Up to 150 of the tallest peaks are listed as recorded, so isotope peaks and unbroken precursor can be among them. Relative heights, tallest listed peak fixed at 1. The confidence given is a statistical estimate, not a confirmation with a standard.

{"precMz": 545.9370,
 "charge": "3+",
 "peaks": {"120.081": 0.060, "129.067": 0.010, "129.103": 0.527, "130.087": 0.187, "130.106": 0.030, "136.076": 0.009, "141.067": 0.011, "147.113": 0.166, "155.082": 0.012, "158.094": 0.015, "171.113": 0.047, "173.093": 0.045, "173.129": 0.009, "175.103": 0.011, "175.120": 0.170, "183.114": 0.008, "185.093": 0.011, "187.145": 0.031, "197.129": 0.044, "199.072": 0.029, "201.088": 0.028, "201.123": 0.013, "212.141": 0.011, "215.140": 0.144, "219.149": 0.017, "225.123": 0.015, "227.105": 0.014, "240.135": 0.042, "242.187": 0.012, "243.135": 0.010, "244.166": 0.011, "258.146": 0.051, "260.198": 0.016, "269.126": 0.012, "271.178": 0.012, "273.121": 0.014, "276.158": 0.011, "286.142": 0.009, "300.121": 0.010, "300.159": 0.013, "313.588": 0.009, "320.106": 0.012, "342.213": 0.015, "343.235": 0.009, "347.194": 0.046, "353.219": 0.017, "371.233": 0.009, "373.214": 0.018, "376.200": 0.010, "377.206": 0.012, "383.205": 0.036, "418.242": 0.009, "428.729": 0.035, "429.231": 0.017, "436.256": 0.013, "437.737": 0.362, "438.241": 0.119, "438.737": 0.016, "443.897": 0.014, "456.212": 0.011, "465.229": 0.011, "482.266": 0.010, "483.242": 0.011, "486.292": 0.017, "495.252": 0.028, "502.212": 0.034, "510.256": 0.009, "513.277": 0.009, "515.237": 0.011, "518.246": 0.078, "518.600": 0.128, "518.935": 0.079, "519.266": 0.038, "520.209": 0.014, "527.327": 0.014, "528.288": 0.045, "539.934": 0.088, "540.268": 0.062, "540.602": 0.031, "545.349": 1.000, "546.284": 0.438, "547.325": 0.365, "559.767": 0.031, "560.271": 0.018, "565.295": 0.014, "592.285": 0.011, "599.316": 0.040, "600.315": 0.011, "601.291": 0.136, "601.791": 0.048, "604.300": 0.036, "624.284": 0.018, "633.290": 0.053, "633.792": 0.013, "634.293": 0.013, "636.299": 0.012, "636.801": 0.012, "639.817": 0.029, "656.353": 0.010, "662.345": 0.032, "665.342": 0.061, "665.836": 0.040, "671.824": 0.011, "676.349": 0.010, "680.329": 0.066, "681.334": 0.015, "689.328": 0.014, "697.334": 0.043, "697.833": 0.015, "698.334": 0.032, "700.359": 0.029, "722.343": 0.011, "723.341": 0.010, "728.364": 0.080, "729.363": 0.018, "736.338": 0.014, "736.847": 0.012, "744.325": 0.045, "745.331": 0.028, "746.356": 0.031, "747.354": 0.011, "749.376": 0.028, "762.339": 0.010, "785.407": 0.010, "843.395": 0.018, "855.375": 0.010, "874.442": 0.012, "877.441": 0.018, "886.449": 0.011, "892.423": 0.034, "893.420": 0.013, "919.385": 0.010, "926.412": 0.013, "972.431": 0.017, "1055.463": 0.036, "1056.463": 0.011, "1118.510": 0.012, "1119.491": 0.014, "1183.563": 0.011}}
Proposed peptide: ELKM[+15.9949]EDERIEAEK - almost certain, 99%
Modifications: oxidation on M4; Elemental formula: C67H114N18O27S; Bonds covered: 9 of 12; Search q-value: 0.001; Measured neutral mass: 1634.789 Da; Stretches of unproven order: E1-L2, R8-E10
Marked peaks: y1-H2O at 129.103, y7²⁺ at 437.737, y1-NH3 at 130.087, y1 at 147.113, a2 at 215.140, y10-CH4SO²⁺ at 601.291, y7²⁺ 13C at 438.241, precursor-H2O³⁺ at 539.934, precursor-H2O³⁺ 13C at 540.268, y11-CH4SO²⁺ at 665.342, y10²⁺ at 633.290, y2-H2O at 258.146, y10-CH4SO²⁺ 13C at 601.791, y3 at 347.194, b6-H2O at 744.325, y11²⁺ at 697.334, y7-H2O²⁺ at 428.729, b6-CH4SO at 698.334, y9²⁺ at 559.767, precursor-H2O³⁺ 13C2 at 540.602, y1-H2O 13C at 130.106, b6-H2O 13C at 745.331, y8²⁺ at 495.252, y9²⁺ 13C at 560.271, y6²⁺ at 373.214, y10-H2O²⁺ at 624.284, b3-H2O at 353.219, y7-H2O²⁺ 13C at 429.231, b2-H2O at 225.123, y11²⁺ 13C at 697.833, int. KM[+15.9949]ED at 520.209, b12-H2O²⁺ at 736.338, y10²⁺ 13C at 633.792, y10²⁺ 13C2 at 634.293, b10-H2O²⁺ at 636.299, b10-H2O²⁺ 13C at 636.801, y2 at 276.158, b11-H2O²⁺ at 671.824, b8-H2O²⁺ at 515.237, y11³⁺ at 465.229, b6 at 762.339, b2 at 243.135, b3 at 371.233, a3 at 343.235

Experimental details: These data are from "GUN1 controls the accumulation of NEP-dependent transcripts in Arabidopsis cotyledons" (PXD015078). The biological material was derived from Arabidopsis thaliana. Sample conditions: strain: Col-0; genotype: wild type; material: seedlings (cotyledons); treatment: none (no lincomycin); time: 6 days after sowing; extract: soluble protein fraction. The peptides come from proteins digested with trypsin. Which instrument? Q Exactive.